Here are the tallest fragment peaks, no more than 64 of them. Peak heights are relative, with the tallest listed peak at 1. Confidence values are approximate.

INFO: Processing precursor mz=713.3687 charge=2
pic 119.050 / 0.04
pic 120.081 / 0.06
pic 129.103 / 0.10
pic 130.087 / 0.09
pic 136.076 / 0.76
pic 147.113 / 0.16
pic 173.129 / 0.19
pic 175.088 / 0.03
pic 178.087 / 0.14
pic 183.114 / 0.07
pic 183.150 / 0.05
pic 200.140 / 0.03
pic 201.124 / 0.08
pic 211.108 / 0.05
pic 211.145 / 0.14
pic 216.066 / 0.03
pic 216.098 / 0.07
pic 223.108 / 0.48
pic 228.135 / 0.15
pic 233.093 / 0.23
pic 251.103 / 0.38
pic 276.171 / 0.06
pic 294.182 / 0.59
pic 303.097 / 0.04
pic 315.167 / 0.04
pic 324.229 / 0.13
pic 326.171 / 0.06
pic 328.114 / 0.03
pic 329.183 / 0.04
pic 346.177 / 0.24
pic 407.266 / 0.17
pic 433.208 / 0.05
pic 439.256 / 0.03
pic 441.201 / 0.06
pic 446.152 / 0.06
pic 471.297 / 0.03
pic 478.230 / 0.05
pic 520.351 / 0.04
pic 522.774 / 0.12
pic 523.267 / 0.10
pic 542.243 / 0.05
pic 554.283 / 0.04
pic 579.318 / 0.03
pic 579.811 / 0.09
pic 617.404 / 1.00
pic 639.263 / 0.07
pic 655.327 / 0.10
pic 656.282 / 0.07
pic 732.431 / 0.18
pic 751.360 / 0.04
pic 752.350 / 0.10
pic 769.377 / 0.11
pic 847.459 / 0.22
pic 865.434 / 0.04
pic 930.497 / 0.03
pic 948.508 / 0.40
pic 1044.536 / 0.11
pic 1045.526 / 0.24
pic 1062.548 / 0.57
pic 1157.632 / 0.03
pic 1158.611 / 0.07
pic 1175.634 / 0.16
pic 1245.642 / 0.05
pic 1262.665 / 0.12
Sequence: YSLNTDDPLIFK
Assignment confidence: 0.99
Calculated mass: 1424.7187 Da
Organism: Homo sapiens
Neutral mass: 1424.723 Da
Order taken from the database: none
Ions assigned: 617.404 [y5]; 136.076 [Y immonium]; 294.182 [y2]; 1062.548 [y9]; 223.108 [a2]; 948.508 [y8]; 251.103 [b2]; 1045.526 [y9-NH3]; 346.177 [b3-H2O]; 233.093 [b2-H2O]; 847.459 [y7]; 173.129 [int. SL-CO]; 732.431 [y6]; 407.266 [y3]; 1175.634 [y10]; 147.113 [y1]; 228.135 [int. LN]; 211.145 [int. PL]; 324.229 [int. PLI]; 1262.665 [y11]; 522.774 [y9-H2O++]; 1044.536 [y9-H2O]; 129.103 [y1-H2O]; 523.267 [y9-NH3++]; 579.811 [y10-NH3++]; 130.087 [y1-NH3]; 201.124 [int. SL]; 216.098 [int. NT]; 1158.611 [y10-NH3]; 183.114 [int. SL-H2O]; 276.171 [y2-H2O]; 120.081 [F immonium]; 326.171 [int. DPL]; 446.152 [int. NTDD]; 441.201 [int. DDPL]; 1245.642 [y11-NH3]; 183.150 [int. PL-CO]; 478.230 [b4]; 315.167 [int. SLN]; 329.183 [int. LNT]; 520.351 [y4]; 579.318 [y10-H2O++]; 328.114 [int. DDP]; 200.140 [int. LN-CO]; 439.256 [int. DPLI]; 471.297 [int. PLIF]; 930.497 [y8-H2O]; 1157.632 [y10-H2O]

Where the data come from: Sample species: Homo sapiens. Fragmentation used: HCD.